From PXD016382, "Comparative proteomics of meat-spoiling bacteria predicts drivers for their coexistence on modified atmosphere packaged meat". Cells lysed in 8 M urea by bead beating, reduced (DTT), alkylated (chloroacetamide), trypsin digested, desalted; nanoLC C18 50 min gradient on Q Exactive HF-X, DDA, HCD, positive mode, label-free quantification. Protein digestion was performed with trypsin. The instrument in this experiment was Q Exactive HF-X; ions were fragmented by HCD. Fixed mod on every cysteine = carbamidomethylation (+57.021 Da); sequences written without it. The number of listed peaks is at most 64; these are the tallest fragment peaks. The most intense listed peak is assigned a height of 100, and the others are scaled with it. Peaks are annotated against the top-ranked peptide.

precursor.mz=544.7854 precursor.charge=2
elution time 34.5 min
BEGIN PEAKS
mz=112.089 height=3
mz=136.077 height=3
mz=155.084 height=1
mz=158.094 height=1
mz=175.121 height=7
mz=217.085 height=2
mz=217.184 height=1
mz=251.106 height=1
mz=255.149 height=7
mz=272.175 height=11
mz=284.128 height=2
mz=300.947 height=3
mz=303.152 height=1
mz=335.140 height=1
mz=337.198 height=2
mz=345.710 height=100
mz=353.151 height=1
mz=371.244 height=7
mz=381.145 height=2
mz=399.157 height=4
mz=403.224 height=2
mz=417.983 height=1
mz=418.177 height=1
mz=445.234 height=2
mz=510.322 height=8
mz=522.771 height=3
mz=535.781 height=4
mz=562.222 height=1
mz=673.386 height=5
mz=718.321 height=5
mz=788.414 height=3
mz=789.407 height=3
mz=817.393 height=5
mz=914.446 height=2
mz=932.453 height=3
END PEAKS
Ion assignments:
175.121 → y1 +R
272.175 → y2 +P
371.244 → y3 +V
345.710 → y5(2+) +YR
403.224 → y6(2+) +D
284.128 → b3 +(-17.03)-QAT
399.157 → b4 +D
562.222 → b5 +Y
718.321 → b6 +R
817.393 → b7 +V
914.446 → b8 +P
158.094 → y1-NH3
255.149 → y2-NH3
510.322 → y4-NH3
673.386 → y5-NH3
337.198 → y5-NH3(2+)
788.414 → y6-NH3
445.234 → y7-NH3(2+)
381.145 → b4-H2O
155.084 → a2
535.781 → parent-H2O(2+)
217.085 → int. TD
112.089 → R-NH3 immonium
136.077 → Y immonium
Candidate: (-17.03)-QATDYRVPR
Estimated confidence: near certain
Modifications: cyclisation to pyroglutamate on the N-terminus
Elemental formula: C47H73N15O15
Matched intensity: 90%
Cleavages seen: 6 of 8
Precursor neutral mass: 1087.556 Da
Order not fixed by the main ion series: Q1-T3